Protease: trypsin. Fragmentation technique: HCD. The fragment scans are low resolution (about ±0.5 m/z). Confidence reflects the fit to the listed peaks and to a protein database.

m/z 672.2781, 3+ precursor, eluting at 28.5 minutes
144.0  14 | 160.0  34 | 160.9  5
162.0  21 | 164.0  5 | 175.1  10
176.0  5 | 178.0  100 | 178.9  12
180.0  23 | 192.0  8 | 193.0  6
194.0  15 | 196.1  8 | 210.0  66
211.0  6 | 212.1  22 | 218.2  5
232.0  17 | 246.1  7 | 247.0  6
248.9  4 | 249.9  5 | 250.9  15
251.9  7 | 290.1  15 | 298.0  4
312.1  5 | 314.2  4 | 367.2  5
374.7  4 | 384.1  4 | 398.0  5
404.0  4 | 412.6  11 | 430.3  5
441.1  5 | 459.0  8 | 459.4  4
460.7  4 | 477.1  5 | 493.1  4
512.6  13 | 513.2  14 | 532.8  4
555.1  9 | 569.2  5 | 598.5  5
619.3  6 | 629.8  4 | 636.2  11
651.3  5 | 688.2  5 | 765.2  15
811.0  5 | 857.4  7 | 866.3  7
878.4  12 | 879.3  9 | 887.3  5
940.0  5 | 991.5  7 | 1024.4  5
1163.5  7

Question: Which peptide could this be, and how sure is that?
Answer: HKEC(+57.02)C(+57.02)HGDLLEC(+57.02)ADDR
Reliability: 99%

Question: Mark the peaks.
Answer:
765.2,y6+
290.1,y2+
513.2,b8++
878.4,y7+
636.2,y5+
175.1,y1+
555.1,b4+
1163.5,y10+
991.5,y8+
619.3,y5-NH3+
569.2,b9++
1024.4,b8+
367.2,a3+

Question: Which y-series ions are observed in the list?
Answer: y1, y2, y5, y6, y7, y8 and y10.

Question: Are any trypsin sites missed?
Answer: Missed cleavages: 1; C-terminal to K2.